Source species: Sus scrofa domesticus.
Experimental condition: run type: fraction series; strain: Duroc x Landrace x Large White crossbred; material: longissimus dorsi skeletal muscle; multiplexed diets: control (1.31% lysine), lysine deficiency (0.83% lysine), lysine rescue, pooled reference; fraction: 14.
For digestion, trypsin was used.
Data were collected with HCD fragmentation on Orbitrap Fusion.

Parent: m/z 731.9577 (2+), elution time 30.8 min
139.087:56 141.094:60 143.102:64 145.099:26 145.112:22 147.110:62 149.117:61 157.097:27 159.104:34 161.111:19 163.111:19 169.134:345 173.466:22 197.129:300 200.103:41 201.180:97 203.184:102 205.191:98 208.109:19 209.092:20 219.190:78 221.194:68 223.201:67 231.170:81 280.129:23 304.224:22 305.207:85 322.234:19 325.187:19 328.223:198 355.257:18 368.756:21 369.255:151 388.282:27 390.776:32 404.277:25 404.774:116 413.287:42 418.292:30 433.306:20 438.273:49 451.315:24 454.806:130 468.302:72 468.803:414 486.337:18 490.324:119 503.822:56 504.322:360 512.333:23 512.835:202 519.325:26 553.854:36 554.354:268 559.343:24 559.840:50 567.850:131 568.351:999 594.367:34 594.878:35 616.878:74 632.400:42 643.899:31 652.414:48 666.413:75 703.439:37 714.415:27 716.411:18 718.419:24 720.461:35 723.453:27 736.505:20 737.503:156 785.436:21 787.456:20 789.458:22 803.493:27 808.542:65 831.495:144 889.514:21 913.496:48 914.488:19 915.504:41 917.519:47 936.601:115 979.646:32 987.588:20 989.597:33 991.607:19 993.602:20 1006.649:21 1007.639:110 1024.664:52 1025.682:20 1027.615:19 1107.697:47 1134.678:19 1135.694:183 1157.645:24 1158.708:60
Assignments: 231.170 [y2+], 328.223 [y3+], 737.503 [b1+], 808.542 [b2+], 936.601 [b3+], 1007.639 [b4+], 504.322 [b4++], 1135.694 [b5+], 568.351 [b5++], 616.878 [b6++], 666.413 [b7++], 559.343 [b5-H2O++], 559.840 [b5-NH3++], 979.646 [a4+], 1107.697 [a5+], 325.187 [int. QPV]
Potential peptides:
* (itraq8)-K(itraq8)AQAQPVL [0.99]
Modifications: an iTRAQ 8-plex tag on the N-terminus and an iTRAQ 8-plex tag on K1 | Calculated mass: 1461.9129 Da | Error: -8.2 ppm | Backbone bonds with an ion: 7 of 7 | Neutral mass: 1461.901 Da | Stretches of unproven order: none